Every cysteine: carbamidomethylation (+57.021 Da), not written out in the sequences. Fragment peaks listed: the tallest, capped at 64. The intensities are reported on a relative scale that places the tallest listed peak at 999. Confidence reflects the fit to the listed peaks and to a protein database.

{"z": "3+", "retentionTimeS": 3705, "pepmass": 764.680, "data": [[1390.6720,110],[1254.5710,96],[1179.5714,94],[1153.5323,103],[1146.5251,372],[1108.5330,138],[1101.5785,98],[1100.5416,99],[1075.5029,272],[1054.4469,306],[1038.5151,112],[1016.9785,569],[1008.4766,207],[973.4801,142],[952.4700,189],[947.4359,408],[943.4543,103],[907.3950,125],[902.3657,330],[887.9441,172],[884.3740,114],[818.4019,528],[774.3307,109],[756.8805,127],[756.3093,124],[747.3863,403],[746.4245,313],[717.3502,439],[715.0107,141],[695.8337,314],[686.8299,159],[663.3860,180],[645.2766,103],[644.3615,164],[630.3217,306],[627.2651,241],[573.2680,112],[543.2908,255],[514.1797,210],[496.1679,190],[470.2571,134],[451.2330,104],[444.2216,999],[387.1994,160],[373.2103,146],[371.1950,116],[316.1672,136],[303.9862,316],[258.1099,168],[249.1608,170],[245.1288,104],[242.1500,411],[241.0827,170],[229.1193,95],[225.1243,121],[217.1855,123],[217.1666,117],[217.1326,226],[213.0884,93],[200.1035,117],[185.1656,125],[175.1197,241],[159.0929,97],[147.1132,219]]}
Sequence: EEGSELEQPFAQETSSVGPDR (confidence 99%)
Modified residues: none
Share of listed intensity explained: 54%
Cleavages seen: 12 of 20
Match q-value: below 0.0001
Ion assignments: 175.1197 = y1, 200.1035 = AQ internal, 213.0884 = PD internal, 217.1326 = PF-28 internal, 241.0827 = b2-18, 245.1288 = PF internal, 258.1099 = EQ internal, 316.1672 = PFA internal, 371.1950 = LEQ internal, 387.1994 = y3, 444.2216 = y4, 514.1797 = b5-18, 543.2908 = y5, 573.2680 = PFAQE internal, 627.2651 = b6-18, 630.3217 = y6, 645.2766 = b6, 686.8299 = y13-18^2, 695.8337 = y13^2, 717.3502 = y7, 756.3093 = b7-18, 818.4019 = y8, 884.3740 = b8-18, 902.3657 = b8, 947.4359 = y9, 1008.4766 = y19-18^2, 1075.5029 = y10, 1146.5251 = y11, 1390.6720 = y13

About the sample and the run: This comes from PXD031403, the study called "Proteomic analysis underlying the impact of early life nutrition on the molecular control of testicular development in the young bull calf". The biological material was derived from Bos taurus. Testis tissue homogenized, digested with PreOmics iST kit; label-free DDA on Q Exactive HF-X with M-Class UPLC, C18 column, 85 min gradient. Sample conditions: material: testes parenchyma. Enzyme: trypsin. Fragmentation method: HCD.